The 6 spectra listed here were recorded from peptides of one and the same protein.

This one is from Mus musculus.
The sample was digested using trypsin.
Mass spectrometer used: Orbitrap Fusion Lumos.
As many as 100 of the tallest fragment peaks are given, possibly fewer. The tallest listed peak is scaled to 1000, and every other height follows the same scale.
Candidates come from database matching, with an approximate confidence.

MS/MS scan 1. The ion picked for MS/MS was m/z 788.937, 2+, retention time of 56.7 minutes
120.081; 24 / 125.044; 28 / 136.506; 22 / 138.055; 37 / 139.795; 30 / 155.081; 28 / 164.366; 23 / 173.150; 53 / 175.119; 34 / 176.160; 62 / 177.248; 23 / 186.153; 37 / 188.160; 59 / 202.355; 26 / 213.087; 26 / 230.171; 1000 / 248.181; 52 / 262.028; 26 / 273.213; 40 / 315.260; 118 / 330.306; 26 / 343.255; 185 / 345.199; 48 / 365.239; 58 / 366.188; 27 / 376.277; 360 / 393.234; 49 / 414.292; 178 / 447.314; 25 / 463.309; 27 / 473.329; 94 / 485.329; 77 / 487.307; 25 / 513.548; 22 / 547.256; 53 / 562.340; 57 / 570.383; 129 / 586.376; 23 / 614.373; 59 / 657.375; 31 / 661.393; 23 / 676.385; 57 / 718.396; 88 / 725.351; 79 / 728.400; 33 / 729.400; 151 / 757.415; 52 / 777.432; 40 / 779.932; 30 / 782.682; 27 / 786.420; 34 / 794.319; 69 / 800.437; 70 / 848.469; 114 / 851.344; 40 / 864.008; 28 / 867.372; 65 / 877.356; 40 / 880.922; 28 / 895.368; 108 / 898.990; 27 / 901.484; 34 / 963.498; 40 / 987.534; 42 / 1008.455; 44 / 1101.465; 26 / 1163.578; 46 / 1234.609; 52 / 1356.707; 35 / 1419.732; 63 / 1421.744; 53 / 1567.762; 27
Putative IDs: {"(tmt)-LAAEDATNE(cam)K(tmt)": "90%"}
Peak annotations: 376.277 [y1]; 562.340 [y2]; 676.385 [y3]; 777.432 [y4]; 848.469 [y5]; 963.498 [y6]; 1163.578 [y8]; 1234.609 [y9]; 343.255 [b1]; 414.292 [b2]; 485.329 [b3]; 614.373 [b4]; 729.400 [b5]; 800.437 [b6]; 901.484 [b7]; 315.260 [a1]; 586.376 [a4]; 779.932 [p-H2O++]; 230.171 [cleaved tag]

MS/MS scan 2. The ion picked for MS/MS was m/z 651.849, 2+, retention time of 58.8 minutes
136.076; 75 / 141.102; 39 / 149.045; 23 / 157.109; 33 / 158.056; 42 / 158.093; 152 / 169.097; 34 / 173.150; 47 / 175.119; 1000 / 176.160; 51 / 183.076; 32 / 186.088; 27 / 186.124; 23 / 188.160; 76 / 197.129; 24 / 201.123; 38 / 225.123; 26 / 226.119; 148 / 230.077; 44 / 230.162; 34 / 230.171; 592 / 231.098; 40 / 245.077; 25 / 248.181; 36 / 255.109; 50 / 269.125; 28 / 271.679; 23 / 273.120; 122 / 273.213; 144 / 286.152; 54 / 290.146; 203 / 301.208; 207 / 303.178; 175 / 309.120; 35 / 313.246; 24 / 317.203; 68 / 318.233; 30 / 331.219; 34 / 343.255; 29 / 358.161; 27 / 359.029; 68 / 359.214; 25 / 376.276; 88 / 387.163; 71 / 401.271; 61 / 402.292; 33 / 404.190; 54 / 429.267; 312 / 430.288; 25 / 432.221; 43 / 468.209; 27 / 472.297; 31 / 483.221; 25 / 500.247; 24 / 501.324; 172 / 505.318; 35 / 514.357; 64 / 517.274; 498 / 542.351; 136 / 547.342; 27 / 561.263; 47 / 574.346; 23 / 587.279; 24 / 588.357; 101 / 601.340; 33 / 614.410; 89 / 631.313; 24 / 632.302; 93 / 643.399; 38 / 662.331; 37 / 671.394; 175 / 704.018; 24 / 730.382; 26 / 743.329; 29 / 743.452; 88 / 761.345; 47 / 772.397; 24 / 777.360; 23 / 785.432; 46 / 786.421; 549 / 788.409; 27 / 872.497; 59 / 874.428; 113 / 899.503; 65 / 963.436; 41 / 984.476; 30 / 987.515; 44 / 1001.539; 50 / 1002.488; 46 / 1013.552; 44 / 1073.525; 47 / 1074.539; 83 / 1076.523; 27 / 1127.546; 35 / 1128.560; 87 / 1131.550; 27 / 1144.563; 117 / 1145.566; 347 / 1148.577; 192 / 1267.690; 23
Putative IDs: {"(tmt)-AQLQ(deam)DLNDR": "99%"}
Peak annotations: 175.119 [y1]; 290.146 [y2]; 404.190 [y3]; 517.274 [y4]; 632.302 [y5]; 761.345 [y6]; 874.428 [y7]; 1002.488 [y8]; 301.208 [b1]; 429.267 [b2]; 542.351 [b3]; 671.394 [b4]; 786.421 [b5]; 899.503 [b6]; 1013.552 [b7]; 157.109 [y1-H2O]; 158.093 [y1-NH3]; 273.120 [y2-NH3]; 387.163 [y3-NH3]; 500.247 [y4-NH3]; 743.329 [y6-H2O]; 984.476 [y8-H2O]; 273.213 [a1]; 401.271 [a2]; 514.357 [a3]; 643.399 [a4]; 230.077 [internal ND]; 245.077 [internal Q(deam)D]; 358.161 [internal LQ(deam)D]; 230.171 [cleaved tag]

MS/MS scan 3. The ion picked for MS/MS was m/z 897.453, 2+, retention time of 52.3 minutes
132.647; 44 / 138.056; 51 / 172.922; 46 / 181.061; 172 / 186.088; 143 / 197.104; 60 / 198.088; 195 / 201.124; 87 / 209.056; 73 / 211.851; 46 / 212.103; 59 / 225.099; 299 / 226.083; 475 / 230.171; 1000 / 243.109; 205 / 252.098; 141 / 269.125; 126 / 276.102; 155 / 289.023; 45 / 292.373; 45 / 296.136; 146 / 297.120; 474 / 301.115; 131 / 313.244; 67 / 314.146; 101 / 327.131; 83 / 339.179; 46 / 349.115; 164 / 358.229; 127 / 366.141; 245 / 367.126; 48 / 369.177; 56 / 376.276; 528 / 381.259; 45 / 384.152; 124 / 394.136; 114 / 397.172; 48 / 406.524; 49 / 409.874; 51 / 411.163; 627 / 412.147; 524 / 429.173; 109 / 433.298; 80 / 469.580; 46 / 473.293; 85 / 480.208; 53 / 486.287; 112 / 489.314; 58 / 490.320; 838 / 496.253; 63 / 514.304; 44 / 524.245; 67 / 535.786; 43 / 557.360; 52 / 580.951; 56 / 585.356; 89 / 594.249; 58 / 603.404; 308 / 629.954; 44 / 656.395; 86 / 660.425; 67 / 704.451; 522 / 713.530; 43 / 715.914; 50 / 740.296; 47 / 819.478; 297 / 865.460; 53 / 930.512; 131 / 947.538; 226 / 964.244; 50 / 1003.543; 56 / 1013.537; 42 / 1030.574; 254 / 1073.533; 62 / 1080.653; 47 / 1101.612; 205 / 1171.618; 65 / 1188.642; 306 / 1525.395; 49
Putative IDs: {"QNADISAM(ox)QDTINK(tmt)": "99%"}
Peak annotations: 376.276 [y1]; 490.320 [y2]; 603.404 [y3]; 704.451 [y4]; 819.478 [y5]; 947.538 [y6]; 243.109 [b2]; 314.146 [b3]; 429.173 [b4]; 473.293 [y2-NH3]; 930.512 [y6-NH3]; 1030.574 [y7-CH4SO]; 1101.612 [y8-CH4SO]; 1188.642 [y9-CH4SO]; 225.099 [b2-H2O]; 226.083 [b2-NH3]; 296.136 [b3-H2O]; 297.120 [b3-NH3]; 411.163 [b4-H2O]; 412.147 [b4-NH3]; 524.245 [b5-H2O]; 186.088 [internal NA]; 201.124 [internal IS]; 276.102 [internal M(ox)Q]; 301.115 [internal NAD]; 230.171 [cleaved tag]

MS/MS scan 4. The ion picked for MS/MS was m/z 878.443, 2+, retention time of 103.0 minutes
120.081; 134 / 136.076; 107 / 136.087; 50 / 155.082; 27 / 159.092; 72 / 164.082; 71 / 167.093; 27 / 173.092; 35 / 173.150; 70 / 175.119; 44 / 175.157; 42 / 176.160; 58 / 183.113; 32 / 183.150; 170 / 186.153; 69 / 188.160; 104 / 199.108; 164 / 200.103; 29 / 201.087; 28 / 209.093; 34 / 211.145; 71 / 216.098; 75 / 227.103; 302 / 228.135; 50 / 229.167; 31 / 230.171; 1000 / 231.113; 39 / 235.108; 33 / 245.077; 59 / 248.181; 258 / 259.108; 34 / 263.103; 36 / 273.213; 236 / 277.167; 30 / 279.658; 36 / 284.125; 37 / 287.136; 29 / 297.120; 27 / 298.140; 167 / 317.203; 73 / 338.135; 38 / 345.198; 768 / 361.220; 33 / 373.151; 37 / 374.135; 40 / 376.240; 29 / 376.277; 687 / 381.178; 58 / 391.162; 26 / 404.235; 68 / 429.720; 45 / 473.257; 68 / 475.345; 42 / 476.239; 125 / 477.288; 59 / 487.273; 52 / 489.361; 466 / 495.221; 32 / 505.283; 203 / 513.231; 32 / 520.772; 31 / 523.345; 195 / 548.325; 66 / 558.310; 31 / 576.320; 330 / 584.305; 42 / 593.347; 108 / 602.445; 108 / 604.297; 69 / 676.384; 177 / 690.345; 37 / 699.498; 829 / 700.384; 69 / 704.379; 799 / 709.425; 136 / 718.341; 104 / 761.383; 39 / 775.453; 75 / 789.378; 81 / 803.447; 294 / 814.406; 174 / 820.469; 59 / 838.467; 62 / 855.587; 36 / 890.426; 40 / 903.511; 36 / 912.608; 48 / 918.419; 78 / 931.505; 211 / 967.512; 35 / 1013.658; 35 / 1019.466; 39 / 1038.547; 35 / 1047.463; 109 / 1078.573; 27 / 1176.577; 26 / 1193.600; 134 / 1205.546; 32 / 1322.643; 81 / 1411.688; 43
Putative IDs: {"(tmt)-N(deam)MQNAEEWFK(tmt)": "99%"}
Peak annotations: 376.277 [y1]; 523.345 [y2]; 709.425 [y3]; 838.467 [y4]; 967.512 [y5]; 1038.547 [y6]; 1411.688 [y9]; 345.198 [b1]; 476.239 [b2]; 604.297 [b3]; 718.341 [b4]; 789.378 [b5]; 918.419 [b6]; 1047.463 [b7]; 317.203 [a1]; 690.345 [a4]; 761.383 [a5]; 890.426 [a6]; 1019.466 [a7]; 120.081 [imm(F)]; 159.092 [imm(W)]; 230.171 [cleaved tag]

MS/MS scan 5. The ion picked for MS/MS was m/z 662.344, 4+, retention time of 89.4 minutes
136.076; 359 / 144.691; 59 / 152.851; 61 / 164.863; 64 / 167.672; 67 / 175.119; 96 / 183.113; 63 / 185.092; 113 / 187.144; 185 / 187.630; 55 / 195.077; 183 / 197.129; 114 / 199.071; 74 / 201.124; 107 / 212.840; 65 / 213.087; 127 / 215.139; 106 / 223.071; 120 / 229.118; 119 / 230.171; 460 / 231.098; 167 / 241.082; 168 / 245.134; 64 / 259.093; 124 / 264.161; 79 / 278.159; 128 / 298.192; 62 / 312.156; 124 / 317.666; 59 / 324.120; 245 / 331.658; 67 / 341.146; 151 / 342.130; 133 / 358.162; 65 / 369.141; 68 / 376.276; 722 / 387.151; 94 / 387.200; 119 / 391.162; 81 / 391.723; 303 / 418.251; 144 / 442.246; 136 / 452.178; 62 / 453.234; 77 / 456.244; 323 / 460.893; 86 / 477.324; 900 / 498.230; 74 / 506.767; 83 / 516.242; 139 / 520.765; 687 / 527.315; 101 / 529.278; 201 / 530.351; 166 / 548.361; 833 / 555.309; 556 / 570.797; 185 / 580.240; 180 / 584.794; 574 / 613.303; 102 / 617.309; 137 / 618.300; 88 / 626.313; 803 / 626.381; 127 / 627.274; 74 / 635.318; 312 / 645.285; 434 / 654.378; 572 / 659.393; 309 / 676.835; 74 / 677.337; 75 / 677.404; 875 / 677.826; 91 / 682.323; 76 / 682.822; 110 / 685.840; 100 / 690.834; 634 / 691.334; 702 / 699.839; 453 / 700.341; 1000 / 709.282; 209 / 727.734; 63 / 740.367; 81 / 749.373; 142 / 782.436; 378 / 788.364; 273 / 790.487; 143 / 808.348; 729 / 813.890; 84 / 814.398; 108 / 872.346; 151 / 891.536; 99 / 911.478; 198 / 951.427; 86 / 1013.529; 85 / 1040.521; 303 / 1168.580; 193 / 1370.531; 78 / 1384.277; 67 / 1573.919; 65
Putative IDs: {"(tmt)-TSHVQEEQTEVEETIEATK(tmt)": "99%"}
Peak annotations: 376.276 [y1]; 477.324 [y2]; 548.361 [y3]; 677.404 [y4]; 790.487 [y5]; 891.536 [y6]; 418.251 [b2]; 555.309 [b3]; 278.159 [b3++]; 654.378 [b4]; 782.436 [b5]; 391.723 [b5++]; 911.478 [b6]; 456.244 [b6++]; 1040.521 [b7]; 520.765 [b7++]; 1168.580 [b8]; 584.794 [b8++]; 635.318 [b9++]; 699.839 [b10++]; 749.373 [b11++]; 813.890 [b12++]; 530.351 [y3-H2O]; 659.393 [y4-H2O]; 626.313 [b9-H2O++]; 690.834 [b10-H2O++]; 740.367 [b11-H2O++]; 527.315 [a3]; 626.381 [a4]; 187.144 [internal TI-CO]; 197.129 [internal TI-H2O]; 201.124 [internal EV-CO]; 213.087 [internal TE-H2O]; 215.139 [internal TI]; 229.118 [internal EV]; 231.098 [internal TE]; 241.082 [internal EE-H2O]; 259.093 [internal EE]; 358.162 [internal EVE]; 369.141 [internal QEE-H2O]; 387.151 [internal QEE]; 230.171 [cleaved tag]; 691.334 [b10-H2O++ M+1]; 814.398 [b12++ M+1]

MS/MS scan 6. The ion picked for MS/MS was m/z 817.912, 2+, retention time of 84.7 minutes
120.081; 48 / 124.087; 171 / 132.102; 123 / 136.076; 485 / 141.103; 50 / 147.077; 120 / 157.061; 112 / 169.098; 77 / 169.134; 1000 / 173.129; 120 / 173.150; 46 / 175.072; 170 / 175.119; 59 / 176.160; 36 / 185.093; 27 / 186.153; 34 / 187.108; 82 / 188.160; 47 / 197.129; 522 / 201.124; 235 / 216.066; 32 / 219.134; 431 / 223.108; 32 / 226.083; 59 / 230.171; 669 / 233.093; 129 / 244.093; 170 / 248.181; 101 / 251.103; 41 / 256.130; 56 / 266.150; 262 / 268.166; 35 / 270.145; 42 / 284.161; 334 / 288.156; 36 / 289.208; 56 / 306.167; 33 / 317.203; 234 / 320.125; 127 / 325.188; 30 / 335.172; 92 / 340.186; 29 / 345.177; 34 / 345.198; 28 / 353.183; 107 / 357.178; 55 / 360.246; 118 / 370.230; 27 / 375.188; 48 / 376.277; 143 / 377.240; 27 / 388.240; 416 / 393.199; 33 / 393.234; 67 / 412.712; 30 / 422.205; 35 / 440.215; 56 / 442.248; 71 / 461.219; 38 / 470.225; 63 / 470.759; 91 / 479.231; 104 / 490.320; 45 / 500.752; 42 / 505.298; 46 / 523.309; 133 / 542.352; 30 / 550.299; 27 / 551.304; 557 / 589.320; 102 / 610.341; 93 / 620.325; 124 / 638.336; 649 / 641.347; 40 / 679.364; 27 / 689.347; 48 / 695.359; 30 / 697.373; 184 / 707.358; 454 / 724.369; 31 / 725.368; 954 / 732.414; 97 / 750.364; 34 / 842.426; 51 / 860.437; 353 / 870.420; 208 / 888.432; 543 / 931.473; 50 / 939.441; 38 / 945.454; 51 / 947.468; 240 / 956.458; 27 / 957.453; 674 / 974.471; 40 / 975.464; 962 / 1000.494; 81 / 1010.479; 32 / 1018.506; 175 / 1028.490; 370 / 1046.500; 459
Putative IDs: {"(tmt)-SAYSSYSAPVSSSL": "99%"}
Peak annotations: 132.102 [y1]; 219.134 [y2]; 306.167 [y3]; 393.199 [y4]; 589.320 [y6]; 317.203 [b1]; 388.240 [b2]; 551.304 [b3]; 638.336 [b4]; 725.368 [b5]; 888.432 [b6]; 975.464 [b7]; 1046.500 [b8]; 201.124 [y2-H2O]; 288.156 [y3-H2O]; 375.188 [y4-H2O]; 370.230 [b2-H2O]; 620.325 [b4-H2O]; 707.358 [b5-H2O]; 870.420 [b6-H2O]; 957.453 [b7-H2O]; 1028.490 [b8-H2O]; 289.208 [a1]; 360.246 [a2]; 523.309 [a3]; 610.341 [a4]; 697.373 [a5]; 860.437 [a6]; 947.468 [a7]; 1018.506 [a8]; 141.103 [internal AP-CO]; 147.077 [internal SS-CO]; 157.061 [internal SS-H2O]; 169.098 [internal AP]; 169.134 [internal PV-CO]; 175.072 [internal SS]; 187.108 [internal VS]; 197.129 [internal PV]; 223.108 [internal YS-CO]; 233.093 [internal YS-H2O]; 251.103 [internal YS]; 256.130 [internal SAP]; 266.150 [internal PVS-H2O]; 268.166 [internal APV]; 284.161 [internal PVS]; 136.076 [imm(Y)]; 230.171 [cleaved tag]

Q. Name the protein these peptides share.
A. Neurofilament light polypeptide (Nefl, P08551).

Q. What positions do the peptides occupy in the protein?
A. SAYSSYSAPVSSSL (38-51), AQLQDLNDR (92-100), LAAEDATNEK (148-157), NMQNAEEWFK (273-282), QNADISAMQDTINK (341-354), TSHVQEEQTEVEETIEATK (445-463).

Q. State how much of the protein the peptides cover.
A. 14% of the sequence (76 out of 543 residues).